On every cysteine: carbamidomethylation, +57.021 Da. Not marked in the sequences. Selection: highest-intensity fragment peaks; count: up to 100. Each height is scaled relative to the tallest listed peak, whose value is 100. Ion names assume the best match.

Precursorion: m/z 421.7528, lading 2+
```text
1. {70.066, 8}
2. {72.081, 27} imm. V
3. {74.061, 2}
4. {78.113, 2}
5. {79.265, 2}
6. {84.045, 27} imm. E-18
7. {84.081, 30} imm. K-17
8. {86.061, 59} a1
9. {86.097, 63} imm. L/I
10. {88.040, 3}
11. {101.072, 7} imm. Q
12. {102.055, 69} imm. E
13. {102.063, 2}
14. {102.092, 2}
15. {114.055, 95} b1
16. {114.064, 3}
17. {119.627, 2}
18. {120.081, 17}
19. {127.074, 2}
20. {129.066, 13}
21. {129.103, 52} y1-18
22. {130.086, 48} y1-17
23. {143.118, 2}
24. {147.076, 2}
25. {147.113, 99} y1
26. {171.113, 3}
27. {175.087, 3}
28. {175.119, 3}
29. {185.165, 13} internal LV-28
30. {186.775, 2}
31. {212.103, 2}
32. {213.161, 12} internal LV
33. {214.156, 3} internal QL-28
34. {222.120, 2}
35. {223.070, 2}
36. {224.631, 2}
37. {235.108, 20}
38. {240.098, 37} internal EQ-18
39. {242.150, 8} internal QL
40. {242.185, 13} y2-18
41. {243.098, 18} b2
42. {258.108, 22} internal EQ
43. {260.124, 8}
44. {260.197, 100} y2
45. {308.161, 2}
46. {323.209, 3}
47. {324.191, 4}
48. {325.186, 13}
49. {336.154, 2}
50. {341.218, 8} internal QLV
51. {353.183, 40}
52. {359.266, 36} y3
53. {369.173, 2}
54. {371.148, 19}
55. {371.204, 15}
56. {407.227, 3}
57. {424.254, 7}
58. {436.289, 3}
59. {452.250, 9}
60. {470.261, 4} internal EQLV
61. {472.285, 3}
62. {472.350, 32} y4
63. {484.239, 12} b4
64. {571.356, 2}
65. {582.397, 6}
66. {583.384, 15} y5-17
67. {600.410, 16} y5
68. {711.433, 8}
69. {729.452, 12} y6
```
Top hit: [Acetyl]-AEQLVLK 99%
Mods: acetylation on the N-terminus; Calculated mass: 841.4909 Da; Mass error: +0.2 ppm; Matched intensity: 79%; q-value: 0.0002; Species: Verticillium dahliae

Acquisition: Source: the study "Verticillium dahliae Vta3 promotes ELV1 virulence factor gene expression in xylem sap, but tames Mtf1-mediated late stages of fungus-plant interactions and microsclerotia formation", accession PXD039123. Sample source (organism): Verticillium dahliae JR2. Experimental condition: strain: JR2; material: mycelium; medium: potato dextrose medium; time: 5 days growth; extract: GFP-Trap pull-down eluate. Digestion of the proteins employed trypsin. Run on Q Exactive HF. Fragment peaks have been charge-reduced to 1+ wherever their charge could be determined.